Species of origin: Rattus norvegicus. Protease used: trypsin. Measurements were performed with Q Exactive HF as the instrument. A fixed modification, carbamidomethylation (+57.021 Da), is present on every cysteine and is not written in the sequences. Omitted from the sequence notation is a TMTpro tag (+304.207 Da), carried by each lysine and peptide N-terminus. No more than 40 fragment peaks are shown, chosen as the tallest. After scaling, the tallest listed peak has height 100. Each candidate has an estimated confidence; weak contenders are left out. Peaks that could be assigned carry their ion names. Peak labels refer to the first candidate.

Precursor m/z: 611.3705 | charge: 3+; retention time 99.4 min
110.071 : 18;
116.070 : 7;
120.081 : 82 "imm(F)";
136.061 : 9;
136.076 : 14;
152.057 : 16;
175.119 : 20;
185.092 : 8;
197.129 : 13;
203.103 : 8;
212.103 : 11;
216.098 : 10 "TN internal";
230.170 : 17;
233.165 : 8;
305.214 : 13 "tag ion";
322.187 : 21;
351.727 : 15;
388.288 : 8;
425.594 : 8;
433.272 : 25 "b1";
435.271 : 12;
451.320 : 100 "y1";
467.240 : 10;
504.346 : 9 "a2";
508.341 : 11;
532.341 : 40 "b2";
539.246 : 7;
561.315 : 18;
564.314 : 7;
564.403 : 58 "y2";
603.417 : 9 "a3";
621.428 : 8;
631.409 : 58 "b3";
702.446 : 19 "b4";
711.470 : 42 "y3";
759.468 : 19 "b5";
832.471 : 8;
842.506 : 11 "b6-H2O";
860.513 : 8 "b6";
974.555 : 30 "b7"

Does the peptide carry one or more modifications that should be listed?
The answer is no.

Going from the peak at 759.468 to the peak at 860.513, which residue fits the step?
The match is threonine (T): gap 101.045, residue mass 101.048.

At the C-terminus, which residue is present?
Lysine, symbol K.

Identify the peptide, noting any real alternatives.
QVVAGTNFFIK - confident, 99%

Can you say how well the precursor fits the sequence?
From the calculated m/z, 611.3690, an error of +2.4 ppm follows.

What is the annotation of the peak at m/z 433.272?
m/z 433.272 corresponds to b1, i.e. the first residue (Q), charge 1+.

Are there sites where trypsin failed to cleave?
No missed sites.

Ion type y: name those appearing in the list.
y1, y2 and y3.